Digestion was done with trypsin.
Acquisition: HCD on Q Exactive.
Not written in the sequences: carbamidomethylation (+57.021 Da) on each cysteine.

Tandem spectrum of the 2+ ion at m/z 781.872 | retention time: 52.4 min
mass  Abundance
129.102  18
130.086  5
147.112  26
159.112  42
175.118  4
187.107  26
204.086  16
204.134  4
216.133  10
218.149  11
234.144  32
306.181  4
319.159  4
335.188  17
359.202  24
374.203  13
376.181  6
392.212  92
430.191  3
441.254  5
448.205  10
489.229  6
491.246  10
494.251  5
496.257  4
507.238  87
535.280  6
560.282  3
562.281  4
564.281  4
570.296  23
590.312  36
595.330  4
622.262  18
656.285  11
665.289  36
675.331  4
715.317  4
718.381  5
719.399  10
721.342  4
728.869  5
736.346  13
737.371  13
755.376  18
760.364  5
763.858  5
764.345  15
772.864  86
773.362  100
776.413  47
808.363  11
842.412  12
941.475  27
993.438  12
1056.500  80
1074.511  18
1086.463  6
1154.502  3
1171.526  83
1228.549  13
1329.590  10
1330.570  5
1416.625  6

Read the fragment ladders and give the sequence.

Precursor record: m/z 781.872 | charge 2+ | neutral mass 1561.729 Da.

y ladder as read from the C-terminus, with water plus a proton (19.018) as the base:
y1 147.112: +128.094 = K
y2 234.144: +87.032 = S
y3 335.188: +101.044 = T
y4 392.212: +57.024 = G
y5 507.238: +115.026 = D
y6 622.262: +115.024 = D
y8 808.363: +186.101 = possibly S + V (order not shown)
y10 993.438: +185.075 = possibly A + N, or G + Q (order not shown)
Last y -> MH+ (whole peptide): 569.30 = a gap of unknown composition

b-ion ladder, read starting at the N-terminus, from a single proton (1.007):
b(n) 441.254: +440.247 = a gap of unknown composition
b(n) 570.296: +129.042 = E
b(n) 755.376: +185.080 = possibly A + N, or G + Q (order not shown)
b(n) 842.412: +87.036 = S
b(n) 941.475: +99.063 = V
b(n) 1056.500: +115.025 = D
b(n) 1171.526: +115.026 = D
b(n) 1228.549: +57.023 = G
b(n) 1329.590: +101.041 = T
b(n) 1416.625: +87.035 = S
Last b -> MH+ - H2O (whole peptide): 128.10 = K

Combined: {440.247}E{185.080}SVDDGTSK. These steps give only the mass of each gap.

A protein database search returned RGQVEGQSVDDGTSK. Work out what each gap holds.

440.247: RGQV, 440.250 by calculation
185.080: GQ, 185.080 by calculation
Total: 1561.733 Da calculated, 1561.729 Da from the precursor.

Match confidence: 99%
Ions assigned:
* 773.362 = precursor-NH3++
* 392.212 = y4
* 507.238 = y5
* 772.864 = precursor-H2O++
* 1171.526 = b11
* 1056.500 = b10
* 159.112 = internal SV-CO
* 234.144 = y2
* 941.475 = b9
* 147.112 = y1
* 187.107 = internal SV
* 570.296 = b5
* 622.262 = y6
* 755.376 = b7
* 129.102 = y1-H2O
* 335.188 = y3
* 1228.549 = b12
* 374.203 = y4-H2O
* 737.371 = b7-H2O
* 993.438 = y10
* 842.412 = b8
* 808.363 = y8
* 1329.590 = b13
* 216.133 = y2-H2O
* 1416.625 = b14
* 489.229 = y5-H2O
* 130.086 = y1-NH3
* 441.254 = b4
* 430.191 = internal QSVD
* 1154.502 = b11-NH3